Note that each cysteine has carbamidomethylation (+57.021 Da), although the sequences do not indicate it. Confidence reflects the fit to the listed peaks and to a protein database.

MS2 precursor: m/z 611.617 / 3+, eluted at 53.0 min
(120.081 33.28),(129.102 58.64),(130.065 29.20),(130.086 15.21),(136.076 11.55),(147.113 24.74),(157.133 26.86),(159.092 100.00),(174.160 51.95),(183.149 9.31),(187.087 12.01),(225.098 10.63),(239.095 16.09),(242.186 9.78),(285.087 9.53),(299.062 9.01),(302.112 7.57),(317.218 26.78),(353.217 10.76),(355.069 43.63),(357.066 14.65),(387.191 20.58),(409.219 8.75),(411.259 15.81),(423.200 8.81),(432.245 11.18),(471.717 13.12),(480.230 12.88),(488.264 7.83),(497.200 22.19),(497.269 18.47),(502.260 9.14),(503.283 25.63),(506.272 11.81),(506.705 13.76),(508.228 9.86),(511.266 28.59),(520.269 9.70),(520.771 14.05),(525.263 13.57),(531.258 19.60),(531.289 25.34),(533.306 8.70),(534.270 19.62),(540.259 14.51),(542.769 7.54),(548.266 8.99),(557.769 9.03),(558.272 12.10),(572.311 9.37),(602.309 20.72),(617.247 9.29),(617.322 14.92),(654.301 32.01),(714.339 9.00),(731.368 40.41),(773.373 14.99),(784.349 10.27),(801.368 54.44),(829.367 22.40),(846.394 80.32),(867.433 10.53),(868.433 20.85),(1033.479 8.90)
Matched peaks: y1 +K = 147.11, y3 +GI = 317.22, y4 +D = 432.25, y5 +A = 503.28, y6 +N = 617.32, y7 +N = 731.37, y8 +D = 846.39, b4 = 409.22, b5 +M = 540.26, b6 +N = 654.30, b7 +F = 801.37, y1-H2O = 129.10, y1-NH3 = 130.09, y2-H2O = 242.19, y7-NH3 = 714.34, y8-NH3 = 829.37, y9-NH3++ = 508.23, b7-NH3 = 784.35, a2 = 157.13, a7 = 773.37, internal SH = 225.10, internal WD = 302.11, imm(F) = 120.08, imm(W) = 159.09
Top candidate: ALSHMNFWDNNADGIK
Confidence: 99%
Other contenders: none in contention
Modified residues: none
Chemical formula: C80H117N23O25S
Bond coverage: 11 of 15
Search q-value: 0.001
Protein match: Lysophospholipase (PLB4.5, A0A1D8PGF0)
Location: 217-232
Measured neutral mass: 1831.829 Da
Order not shown by the fragments: A1-H4, G14-I15

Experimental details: Species sampled: Candida albicans. Experimental condition: strain: SC5314; material: biofilm-derived extracellular vesicles; medium: RPMI 1640 with HEPES; time: 48 h biofilm growth. The peptides result from digestion with trypsin. The mass spectrometer was Q Exactive HF.